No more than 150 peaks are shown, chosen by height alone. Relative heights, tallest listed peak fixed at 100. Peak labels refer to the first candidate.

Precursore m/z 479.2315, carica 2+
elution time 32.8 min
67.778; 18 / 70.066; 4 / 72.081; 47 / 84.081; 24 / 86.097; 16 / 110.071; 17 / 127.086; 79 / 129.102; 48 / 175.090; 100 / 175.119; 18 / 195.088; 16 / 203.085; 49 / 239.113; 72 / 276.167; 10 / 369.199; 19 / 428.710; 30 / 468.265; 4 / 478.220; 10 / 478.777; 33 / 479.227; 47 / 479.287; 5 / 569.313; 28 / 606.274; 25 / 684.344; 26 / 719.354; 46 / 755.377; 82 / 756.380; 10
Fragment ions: 72.081 (imm V) | 110.071 (imm H) | 175.090 (a2) | 175.119 (y1) | 195.088 (internal-GH) | 203.085 (b2) | 369.199 (y3) | 468.265 (y4) | 569.313 (y5) | 684.344 (y6) | 755.377 (y7) | 756.380 (y7 M+1)
ID: AMADTVGHR (99%)
Modifications: none | Molecular formula: C38H64N14O13S | Calculated monoisotopic mass: 956.4498 Da | Matched intensity: 47% | Bonds covered: 6 of 8 | Protein match: Hydroxycinnamoyl-CoA hydratase-lyase (PP_3358, Q88HJ8) | Position in protein: 157-165 | Taxon: Pseudomonas putida | Residues whose order the peaks leave open: A1-M2, G7-H8

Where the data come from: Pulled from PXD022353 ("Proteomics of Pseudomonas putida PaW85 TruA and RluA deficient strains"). Sample origin: Pseudomonas putida KT2440. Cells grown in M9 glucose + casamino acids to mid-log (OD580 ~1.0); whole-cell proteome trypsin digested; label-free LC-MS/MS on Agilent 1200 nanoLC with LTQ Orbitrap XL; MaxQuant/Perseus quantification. The sample: strain: PaW85 (KT2440 isogenic); material: whole cells; genotype: truA deletion; medium: M9 glucose + casamino acids; time: mid-log phase. Digestion: trypsin. Instrument: LTQ Orbitrap XL.